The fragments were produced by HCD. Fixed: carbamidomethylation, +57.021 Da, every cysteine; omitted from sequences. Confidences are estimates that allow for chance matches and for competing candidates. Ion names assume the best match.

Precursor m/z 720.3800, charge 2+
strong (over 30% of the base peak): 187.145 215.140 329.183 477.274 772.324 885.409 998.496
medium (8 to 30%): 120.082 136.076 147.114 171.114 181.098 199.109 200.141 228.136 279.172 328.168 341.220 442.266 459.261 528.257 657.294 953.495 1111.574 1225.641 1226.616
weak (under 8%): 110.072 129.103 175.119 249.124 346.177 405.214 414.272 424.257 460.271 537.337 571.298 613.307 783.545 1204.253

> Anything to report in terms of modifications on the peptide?
Negative.

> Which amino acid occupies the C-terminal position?
It is arginine (R).

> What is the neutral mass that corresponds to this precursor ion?
Multiplying (m/z − 1.00728) by 2 gives a neutral mass of 1438.745 Da.

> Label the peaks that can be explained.
Imm-H	110.072
y1	175.119
a2	187.145
internal IN-CO	200.141
b2	215.140
internal IN	228.136
b3	329.183
internal INL	341.220
a4	414.272
b4-H2O	424.257
b4	442.266
y4	528.257
b5-H2O	537.337
y10(2+)	613.307
y5	657.294
y6	772.324
y7	885.409
y8	998.496
y9	1111.574
y10	1225.641

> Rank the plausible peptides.
TINLILDESHER, confident

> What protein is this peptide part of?
U6 snRNA-associated Sm-like protein LSm8 (LSM8, O95777), residues 33 to 44.

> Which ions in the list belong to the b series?
b2, b3 and b4.